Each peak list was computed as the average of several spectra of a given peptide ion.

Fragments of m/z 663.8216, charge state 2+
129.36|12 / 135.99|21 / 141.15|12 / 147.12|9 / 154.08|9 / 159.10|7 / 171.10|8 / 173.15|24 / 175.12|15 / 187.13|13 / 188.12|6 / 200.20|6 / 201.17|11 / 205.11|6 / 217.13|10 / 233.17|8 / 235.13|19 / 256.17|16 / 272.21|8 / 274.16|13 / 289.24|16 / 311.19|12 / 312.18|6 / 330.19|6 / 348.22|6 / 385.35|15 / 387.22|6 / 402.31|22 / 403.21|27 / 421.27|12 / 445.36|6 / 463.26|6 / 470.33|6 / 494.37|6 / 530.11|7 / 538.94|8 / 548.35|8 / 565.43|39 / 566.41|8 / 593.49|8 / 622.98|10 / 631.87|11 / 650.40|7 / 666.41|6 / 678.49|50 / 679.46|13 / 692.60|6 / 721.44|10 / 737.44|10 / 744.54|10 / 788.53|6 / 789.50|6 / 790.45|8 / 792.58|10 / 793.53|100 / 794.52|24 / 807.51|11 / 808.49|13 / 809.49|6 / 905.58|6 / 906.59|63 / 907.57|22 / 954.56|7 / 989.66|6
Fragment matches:
* 175.12 = y1
* 289.24 = y2
* 402.31 = y3
* 565.43 = y4
* 678.49 = y5
* 793.53 = y6
* 906.59 = y7
* 187.13 = b2
* 274.16 = b3
* 421.27 = b4
* 272.21 = y2-NH3
* 385.35 = y3-NH3
* 548.35 = y4-NH3
* 256.17 = b3-H2O
* 403.21 = b4-H2O
* 159.10 = a2
* 566.41 = y4 isotope
* 679.46 = y5 isotope
* 794.52 = y6 isotope
* 907.57 = y7 isotope
Candidate: ADSM[Oxidation]IDLYLNR (confidence 0.99)
PTMs: oxidation on M4
Formula: C56H91N15O20S
Calculated monoisotopic mass: 1325.6286 Da
Explained intensity: 56%

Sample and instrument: The sample analysed here came from Zea mays. Fragmentation was done with HCD. Fragment tolerance: 0.5 m/z.